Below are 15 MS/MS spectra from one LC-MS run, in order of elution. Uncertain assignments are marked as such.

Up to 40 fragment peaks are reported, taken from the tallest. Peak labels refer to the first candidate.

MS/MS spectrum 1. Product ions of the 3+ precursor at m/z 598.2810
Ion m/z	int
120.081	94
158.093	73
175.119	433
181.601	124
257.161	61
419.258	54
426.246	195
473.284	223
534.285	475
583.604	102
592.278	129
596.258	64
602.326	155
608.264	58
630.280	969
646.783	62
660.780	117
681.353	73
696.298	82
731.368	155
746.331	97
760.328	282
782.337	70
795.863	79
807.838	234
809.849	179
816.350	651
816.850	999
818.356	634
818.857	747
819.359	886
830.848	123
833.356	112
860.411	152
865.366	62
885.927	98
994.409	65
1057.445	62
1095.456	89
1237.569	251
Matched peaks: 175.119 [y1 +R]; 473.284 [y4 +AQV]; 602.326 [y5 +E]; 731.368 [y6 +E]; 860.411 [y7 +E]; 630.280 [y10^2 +FTE(na)]; 419.258 [b1 +(tmtpro)-N]; 534.285 [b2 +D]; 681.353 [b3 +F]; 158.093 [y1-NH3]; 257.161 [y2-NH3]; 994.409 [y8-NH3]; 1095.456 [y9-NH3]; 592.278 [parent-H2O^3]; 120.081 [Imm-F]
Top candidate: (tmtpro)-NDFTEEEEAQVR with a sodium ion in place of a proton (+21.982 Da); the site is not settled
Confidence in the match: very likely

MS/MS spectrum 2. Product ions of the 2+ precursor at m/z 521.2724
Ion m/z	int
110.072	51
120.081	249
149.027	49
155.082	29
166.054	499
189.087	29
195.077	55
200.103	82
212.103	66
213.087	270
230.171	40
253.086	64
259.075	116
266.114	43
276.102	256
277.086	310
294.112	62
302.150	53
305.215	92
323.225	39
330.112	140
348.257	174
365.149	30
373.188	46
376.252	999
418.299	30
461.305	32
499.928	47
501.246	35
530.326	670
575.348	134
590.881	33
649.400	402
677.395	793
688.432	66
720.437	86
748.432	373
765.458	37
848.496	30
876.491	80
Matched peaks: 166.054 [y1 +M(ox)]; 294.112 [y2 +Q]; 365.149 [y3 +A]; 376.252 [b1 +(tmtpro)-A]; 530.326 [b3 +PG]; 677.395 [b4 +F]; 748.432 [b5 +A]; 876.491 [b6 +Q]; 276.102 [y2-H2O]; 277.086 [y2-NH3]; 348.257 [a1]; 649.400 [a4]; 720.437 [a5]; 848.496 [a6]; 155.082 [int(PG)]; 200.103 [int(AQ)]; 302.150 [int(PGF)]; 373.188 [int(PGFA)]; 501.246 [int(PGFAQ)]; 120.081 [Imm-F]; 305.215 [whole tag]
Top candidate: (tmtpro)-APGFAQM(ox)
Confidence in the match: near certain
Modified residues: a TMTpro tag on the N-terminus and oxidation on M7
Precursor error: +1.6 ppm

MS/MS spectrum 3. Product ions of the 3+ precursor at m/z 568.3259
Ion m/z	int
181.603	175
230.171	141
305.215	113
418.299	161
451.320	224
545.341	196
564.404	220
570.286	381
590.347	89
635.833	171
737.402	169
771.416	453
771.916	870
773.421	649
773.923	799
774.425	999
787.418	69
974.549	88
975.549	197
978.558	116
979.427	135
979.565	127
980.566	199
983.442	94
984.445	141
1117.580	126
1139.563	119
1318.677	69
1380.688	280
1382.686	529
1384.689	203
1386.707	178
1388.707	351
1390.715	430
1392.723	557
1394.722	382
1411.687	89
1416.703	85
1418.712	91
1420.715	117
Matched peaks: 451.320 [y1 +K(tmtpro)]; 564.404 [y2 +I]; 418.299 [b1 +(tmtpro)-L]; 1139.563 [b8]; 305.215 [whole tag]
Top candidate: (tmtpro)-LQAANAEDIK(tmtpro), carrying a sodium ion in place of a proton (+21.982 Da) at an undetermined site
Confidence in the match: long shot

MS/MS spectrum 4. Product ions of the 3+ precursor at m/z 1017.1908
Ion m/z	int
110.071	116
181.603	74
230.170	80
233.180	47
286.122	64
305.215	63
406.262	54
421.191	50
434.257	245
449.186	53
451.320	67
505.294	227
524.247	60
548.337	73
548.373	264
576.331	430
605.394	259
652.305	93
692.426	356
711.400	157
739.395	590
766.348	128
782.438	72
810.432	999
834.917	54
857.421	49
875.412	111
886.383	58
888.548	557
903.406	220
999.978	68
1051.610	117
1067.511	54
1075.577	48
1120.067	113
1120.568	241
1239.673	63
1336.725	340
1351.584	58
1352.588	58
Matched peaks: 451.320 [y1 +K(tmtpro)]; 548.373 [y2 +P]; 605.394 [y3 +G]; 692.426 [y4 +S]; 888.548 [y6 +PV]; 1051.610 [y7 +Y]; 1239.673 [y9 +GM]; 1336.725 [y10 +P]; 1120.067 [y19^2]; 434.257 [b1 +(tmtpro)-E]; 505.294 [b2 +A]; 576.331 [b3 +A]; 739.395 [b4 +Y]; 810.432 [b5 +A]; 1075.577 [b8 +PPA]; 406.262 [a1]; 548.337 [a3]; 711.400 [a4]; 782.438 [a5]; 286.122 [int(PGM)]; 449.186 [int(PGMY)]; 524.247 [int(PPASGN)]; 110.071 [Imm-H]; 305.215 [whole tag]; 1120.568 [y19^2 13C]
Top candidate: (tmtpro)-EAAYAPPASGNQNHPGMYPVSGPK(tmtpro) as its M+1 isotope
Confidence in the match: near certain
Modified residues: a TMTpro tag on the N-terminus and a TMTpro tag on K24

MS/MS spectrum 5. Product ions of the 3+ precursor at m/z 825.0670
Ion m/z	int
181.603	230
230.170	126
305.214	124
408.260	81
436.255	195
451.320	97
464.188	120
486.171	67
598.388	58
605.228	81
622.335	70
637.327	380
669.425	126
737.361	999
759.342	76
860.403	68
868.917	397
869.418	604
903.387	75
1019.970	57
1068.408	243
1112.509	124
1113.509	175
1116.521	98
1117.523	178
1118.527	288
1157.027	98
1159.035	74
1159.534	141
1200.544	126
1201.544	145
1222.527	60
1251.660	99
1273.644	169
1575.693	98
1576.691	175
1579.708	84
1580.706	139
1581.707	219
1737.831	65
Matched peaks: 451.320 [y1 +K(tmtpro)]; 598.388 [y2 +F]; 669.425 [y3 +A]; 1273.644 [y9]; 637.327 [y9^2]; 868.917 [y13^2]; 436.255 [b1 +(tmtpro)-M]; 622.335 [b2 +W]; 737.361 [b3 +D]; 1200.544 [b7]; 860.403 [y13-NH3^2]; 408.260 [a1]; 464.188 [int(DPHN)]; 605.228 [int(PNAQGD(na))]; 305.214 [whole tag]; 869.418 [y13^2 13C]; 1201.544 [b7 13C]
Top candidate: (tmtpro)-MWDPHNDPNAQGDAFK(tmtpro) + a sodium ion in place of a proton (+21.982 Da) (site open)
Confidence in the match: toss-up

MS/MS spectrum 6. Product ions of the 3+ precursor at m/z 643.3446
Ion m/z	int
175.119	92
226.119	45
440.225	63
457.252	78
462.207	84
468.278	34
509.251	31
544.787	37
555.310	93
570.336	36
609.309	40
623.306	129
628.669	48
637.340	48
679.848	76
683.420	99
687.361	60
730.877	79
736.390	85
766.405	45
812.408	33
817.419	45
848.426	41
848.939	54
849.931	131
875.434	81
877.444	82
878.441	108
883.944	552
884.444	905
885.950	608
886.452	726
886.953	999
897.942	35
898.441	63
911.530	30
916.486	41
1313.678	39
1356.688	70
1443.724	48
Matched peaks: 175.119 [y1 +R]; 457.252 [y4 +PQG]; 570.336 [y5 +L]; 683.420 [y6 +I]; 687.361 [y12^2]; 730.877 [y13^2 +S]; 468.278 [b1 +(tmtpro)-Y]; 555.310 [b2 +S]; 766.405 [b4 +PN]; 440.225 [y4-NH3]; 817.419 [y7-NH3]; 916.486 [y8-NH3]; 1356.688 [y12-NH3]; 1443.724 [y13-NH3]; 637.340 [parent-H2O^3]
Top candidate: (tmtpro)-YSPNTQVEILPQGR plus a sodium ion in place of a proton (+21.982 Da), site not determined
Confidence in the match: very likely

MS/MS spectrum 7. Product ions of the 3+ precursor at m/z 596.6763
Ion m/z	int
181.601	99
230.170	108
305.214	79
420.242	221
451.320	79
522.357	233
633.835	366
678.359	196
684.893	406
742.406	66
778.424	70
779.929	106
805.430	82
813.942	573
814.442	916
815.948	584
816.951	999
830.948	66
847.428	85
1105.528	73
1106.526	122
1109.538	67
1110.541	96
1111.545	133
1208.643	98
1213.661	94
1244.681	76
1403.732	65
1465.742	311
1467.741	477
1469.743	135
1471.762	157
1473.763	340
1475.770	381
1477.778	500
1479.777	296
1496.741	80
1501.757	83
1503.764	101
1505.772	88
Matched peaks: none
Top candidate: no peptide assigned

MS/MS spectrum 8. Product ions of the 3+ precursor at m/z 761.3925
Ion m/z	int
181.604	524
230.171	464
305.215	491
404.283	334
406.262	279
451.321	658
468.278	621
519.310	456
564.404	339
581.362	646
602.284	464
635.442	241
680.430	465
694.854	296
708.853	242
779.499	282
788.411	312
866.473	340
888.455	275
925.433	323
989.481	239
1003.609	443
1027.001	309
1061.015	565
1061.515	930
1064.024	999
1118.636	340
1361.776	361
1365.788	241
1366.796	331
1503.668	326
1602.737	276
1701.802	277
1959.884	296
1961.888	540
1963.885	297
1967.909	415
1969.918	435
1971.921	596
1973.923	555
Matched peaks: 451.321 [y1 +K(tmtpro)]; 866.473 [y5]; 602.284 [y8^2 +EGE(na)]; 1503.668 [y11 +NAD]; 1602.737 [y12 +V]; 1701.802 [y13 +V]; 468.278 [b1 +(tmtpro)-Y]; 581.362 [b2 +L]; 680.430 [b3 +V]; 779.499 [b4 +V]; 305.215 [whole tag]
Top candidate: (tmtpro)-YLVVNADEGEPGTC(cam)K(tmtpro) + a sodium ion in place of a proton (+21.982 Da) (site open)
Confidence in the match: very likely

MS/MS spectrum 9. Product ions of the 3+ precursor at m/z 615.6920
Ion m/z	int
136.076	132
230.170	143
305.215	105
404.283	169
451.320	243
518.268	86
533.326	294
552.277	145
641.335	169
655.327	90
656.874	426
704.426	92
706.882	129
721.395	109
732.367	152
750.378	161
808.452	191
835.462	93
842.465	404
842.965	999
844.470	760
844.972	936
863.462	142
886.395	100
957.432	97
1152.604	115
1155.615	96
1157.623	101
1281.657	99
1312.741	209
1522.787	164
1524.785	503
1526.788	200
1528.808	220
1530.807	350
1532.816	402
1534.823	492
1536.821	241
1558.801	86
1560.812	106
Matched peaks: 451.320 [y1 +K(tmtpro)]; 1312.741 [y9]; 656.874 [y9^2]; 721.395 [y10^2 +E]; 404.283 [b1 +(tmtpro)-V]; 533.326 [b2 +E]; 1281.657 [b9]; 305.215 [whole tag]
Top candidate: (tmtpro)-VEPQATISEIK(tmtpro) with a sodium ion in place of a proton (+21.982 Da) (unlocalised)
Confidence in the match: long shot

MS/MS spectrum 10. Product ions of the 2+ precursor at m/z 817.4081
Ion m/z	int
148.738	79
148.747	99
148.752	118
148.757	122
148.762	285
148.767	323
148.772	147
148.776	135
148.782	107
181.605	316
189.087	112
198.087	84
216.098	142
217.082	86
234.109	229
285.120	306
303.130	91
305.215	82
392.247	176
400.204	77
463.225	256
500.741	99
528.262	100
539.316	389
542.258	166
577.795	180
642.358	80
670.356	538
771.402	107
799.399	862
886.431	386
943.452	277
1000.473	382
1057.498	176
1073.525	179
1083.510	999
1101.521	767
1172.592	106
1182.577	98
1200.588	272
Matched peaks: 234.109 [y2 +TN]; 392.247 [b1 +(tmtpro)-S]; 539.316 [b2 +F]; 670.356 [b3 +M]; 799.399 [b4 +E]; 886.431 [b5 +S]; 943.452 [b6 +G]; 1000.473 [b7 +G]; 1101.521 [b8 +T]; 1200.588 [b9 +V]; 216.098 [y2-H2O]; 217.082 [y2-NH3]; 303.130 [y3-H2O]; 1083.510 [b8-H2O]; 1182.577 [b9-H2O]; 642.358 [a3]; 771.402 [a4]; 1073.525 [a8]; 1172.592 [a9]; 189.087 [int(ST)]; 305.215 [whole tag]
Top candidate: (tmtpro)-SFMESGGTVLSTN
Confidence in the match: near certain
Modified residues: a TMTpro tag on the N-terminus
Precursor error: +1.6 ppm

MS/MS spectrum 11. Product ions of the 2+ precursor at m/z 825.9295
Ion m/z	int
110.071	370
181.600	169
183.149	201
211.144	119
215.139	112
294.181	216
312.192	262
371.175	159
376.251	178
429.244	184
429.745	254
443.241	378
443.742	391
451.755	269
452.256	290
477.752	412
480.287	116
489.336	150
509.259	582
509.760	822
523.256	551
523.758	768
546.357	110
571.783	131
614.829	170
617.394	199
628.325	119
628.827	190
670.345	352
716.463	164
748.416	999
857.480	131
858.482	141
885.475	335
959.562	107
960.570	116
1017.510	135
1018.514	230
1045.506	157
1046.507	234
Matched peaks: 376.251 [b1 +(tmtpro)-A]; 489.336 [b2 +L]; 546.357 [b3 +G]; 748.416 [b5 +SD]; 885.475 [b6 +H]; 443.241 [b6^2]; 1045.506 [b7 +C(cam)]; 523.256 [b7^2]; 571.783 [b8^2 +P]; 628.325 [b9^2 +I]; 857.480 [a6]; 1017.510 [a7]; 294.181 [int(PIT-H2O)]; 312.192 [int(PIT)]; 371.175 [int(C(cam)PI)]; 110.071 [Imm-H]; 443.742 [b6^2 13C]; 858.482 [a6 13C]
Top candidate: (tmtpro)-ALGSDHC(cam)PITLY
Confidence in the match: near certain
Modified residues: a TMTpro tag on the N-terminus and carbamidomethylation on C7
Precursor error: +2.2 ppm

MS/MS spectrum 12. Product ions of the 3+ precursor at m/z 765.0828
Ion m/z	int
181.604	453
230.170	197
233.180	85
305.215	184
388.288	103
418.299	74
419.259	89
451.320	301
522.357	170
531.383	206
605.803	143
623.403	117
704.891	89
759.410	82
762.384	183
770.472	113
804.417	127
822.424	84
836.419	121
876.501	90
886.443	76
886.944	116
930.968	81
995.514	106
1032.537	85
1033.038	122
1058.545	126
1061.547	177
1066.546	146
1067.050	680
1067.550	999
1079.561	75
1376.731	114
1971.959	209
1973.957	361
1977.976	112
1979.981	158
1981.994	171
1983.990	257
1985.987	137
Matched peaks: 451.320 [y1 +K(tmtpro)]; 522.357 [y2 +A]; 623.403 [y3 +T]; 770.472 [y4 +F]; 1376.731 [y10]; 419.259 [b1 +(tmtpro)-N]; 804.417 [b4 +QEQ]; 759.410 [parent-NH3^3]; 305.215 [whole tag]
Top candidate: (tmtpro)-NQEQLAAELAEFTAK(tmtpro) and a sodium ion in place of a proton (+21.982 Da), position not fixed by the fragments
Confidence in the match: very likely

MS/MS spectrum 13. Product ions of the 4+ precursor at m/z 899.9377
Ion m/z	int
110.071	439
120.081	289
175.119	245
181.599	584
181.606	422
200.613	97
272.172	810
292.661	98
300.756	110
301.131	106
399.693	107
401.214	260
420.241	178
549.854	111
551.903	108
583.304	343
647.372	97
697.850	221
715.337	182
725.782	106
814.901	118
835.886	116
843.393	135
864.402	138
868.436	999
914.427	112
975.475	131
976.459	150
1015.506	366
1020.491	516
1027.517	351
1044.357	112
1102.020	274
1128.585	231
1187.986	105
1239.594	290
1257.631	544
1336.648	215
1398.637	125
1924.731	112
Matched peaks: none
Top candidate: no confident match

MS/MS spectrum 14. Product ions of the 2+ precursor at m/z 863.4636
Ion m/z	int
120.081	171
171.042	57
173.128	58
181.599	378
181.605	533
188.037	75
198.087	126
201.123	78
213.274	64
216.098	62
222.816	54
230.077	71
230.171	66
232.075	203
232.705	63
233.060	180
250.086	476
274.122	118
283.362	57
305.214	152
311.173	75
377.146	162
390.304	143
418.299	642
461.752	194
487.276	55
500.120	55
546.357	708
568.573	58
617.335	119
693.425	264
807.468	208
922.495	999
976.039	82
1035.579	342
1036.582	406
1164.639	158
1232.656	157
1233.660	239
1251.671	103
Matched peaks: 250.086 [y2 +C(cam)A]; 418.299 [b1 +(tmtpro)-I]; 546.357 [b2 +Q]; 693.425 [b3 +F]; 807.468 [b4 +N]; 922.495 [b5 +D]; 1035.579 [b6 +L]; 232.075 [y2-H2O]; 1232.656 [b8-H2O]; 390.304 [a1]; 173.128 [int(SL-CO)]; 198.087 [int(QS-H2O)]; 201.123 [int(SL)]; 216.098 [int(QS)]; 230.077 [int(ND)]; 274.122 [int(LC(cam))]; 377.146 [int(FND)]; 120.081 [Imm-F]; 305.214 [whole tag]; 1036.582 [b6 13C]
Top candidate: (tmtpro)-IQFNDLQSLLC(cam)A
Confidence in the match: near certain
Modified residues: a TMTpro tag on the N-terminus and carbamidomethylation on C11
Precursor error: +2.0 ppm

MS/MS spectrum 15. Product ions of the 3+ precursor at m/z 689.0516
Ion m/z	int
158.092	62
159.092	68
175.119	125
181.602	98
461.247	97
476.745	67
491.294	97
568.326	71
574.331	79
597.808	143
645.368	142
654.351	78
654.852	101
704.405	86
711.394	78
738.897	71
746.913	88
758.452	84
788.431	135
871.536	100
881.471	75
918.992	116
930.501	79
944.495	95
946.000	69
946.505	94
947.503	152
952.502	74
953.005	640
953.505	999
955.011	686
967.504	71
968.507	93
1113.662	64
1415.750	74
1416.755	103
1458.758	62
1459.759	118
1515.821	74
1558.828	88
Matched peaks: 175.119 [y1 +R]; 461.247 [y5]; 574.331 [y6 +I]; 645.368 [y7 +A]; 758.452 [y8 +I]; 871.536 [y9 +L]; 1113.662 [y11 +IE]; 491.294 [b1 +(tmtpro)-W]; 704.405 [b4 +VGG]; 158.092 [y1-NH3]; 1458.758 [y15-NH3]; 159.092 [Imm-W]
Top candidate: (tmtpro)-WVGGPEIELIAIATGGR and a sodium ion in place of a proton (+21.982 Da), position not fixed by the fragments
Confidence in the match: very likely

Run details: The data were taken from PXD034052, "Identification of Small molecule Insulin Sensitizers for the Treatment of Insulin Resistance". The sample was sourced from Mus musculus. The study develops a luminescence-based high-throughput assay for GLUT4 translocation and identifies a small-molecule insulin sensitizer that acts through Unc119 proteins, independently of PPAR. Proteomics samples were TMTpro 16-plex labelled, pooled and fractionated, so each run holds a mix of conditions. Recorded for this sample: multiplex: pooled TMTpro-16plex channels of mixed experimental conditions. Digest: trypsin. The peptide ions were fragmented by HCD; the mass spectrometer was Orbitrap Eclipse.